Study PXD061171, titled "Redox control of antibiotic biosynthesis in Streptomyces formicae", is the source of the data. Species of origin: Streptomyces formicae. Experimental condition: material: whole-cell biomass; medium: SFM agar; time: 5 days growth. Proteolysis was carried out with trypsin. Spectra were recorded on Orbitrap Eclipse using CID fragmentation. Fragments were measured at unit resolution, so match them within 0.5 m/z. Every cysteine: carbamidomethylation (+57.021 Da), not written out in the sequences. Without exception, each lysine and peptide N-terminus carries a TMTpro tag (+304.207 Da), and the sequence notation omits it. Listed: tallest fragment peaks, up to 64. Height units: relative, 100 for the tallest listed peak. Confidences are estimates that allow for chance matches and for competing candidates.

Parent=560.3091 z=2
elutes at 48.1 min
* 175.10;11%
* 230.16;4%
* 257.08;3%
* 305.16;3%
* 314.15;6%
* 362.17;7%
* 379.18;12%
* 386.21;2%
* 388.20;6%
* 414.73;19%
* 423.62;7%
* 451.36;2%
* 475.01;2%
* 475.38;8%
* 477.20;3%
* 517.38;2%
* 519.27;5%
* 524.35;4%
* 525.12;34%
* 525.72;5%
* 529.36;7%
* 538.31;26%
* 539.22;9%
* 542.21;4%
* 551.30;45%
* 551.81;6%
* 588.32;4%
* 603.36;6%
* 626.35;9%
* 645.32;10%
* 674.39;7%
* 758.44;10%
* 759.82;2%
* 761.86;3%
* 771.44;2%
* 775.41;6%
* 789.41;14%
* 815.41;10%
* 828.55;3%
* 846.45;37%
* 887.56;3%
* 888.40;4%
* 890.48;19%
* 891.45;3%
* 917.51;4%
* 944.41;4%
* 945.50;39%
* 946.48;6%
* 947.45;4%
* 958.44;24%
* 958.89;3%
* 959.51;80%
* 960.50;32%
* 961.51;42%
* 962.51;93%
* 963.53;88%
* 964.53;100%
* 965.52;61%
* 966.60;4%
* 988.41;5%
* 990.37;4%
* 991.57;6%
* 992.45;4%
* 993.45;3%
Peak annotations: 175.10 -> y1, 257.08 -> y2-NH3, 314.15 -> y3-NH3, 362.17 -> b1, 477.20 -> y4-NH3, 525.12 -> b2, 551.30 -> precursor-H2O^2, 626.35 -> b3, 758.44 -> y6, 771.44 -> b4-H2O, 789.41 -> b4, 846.45 -> b5, 917.51 -> a6, 945.50 -> b6, 946.48 -> b6 iso1
ID: GYTYGVR, near certain
Modified residues: only the fixed ones; Molecular formula: C45[13C]7H79N11[15N]2O14; Calculated mass: 1118.6045 Da; Precursor error: -0.8 ppm; Bond coverage: 6 of 6; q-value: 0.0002; Neutral mass: 1118.604 Da; Order taken from the database: none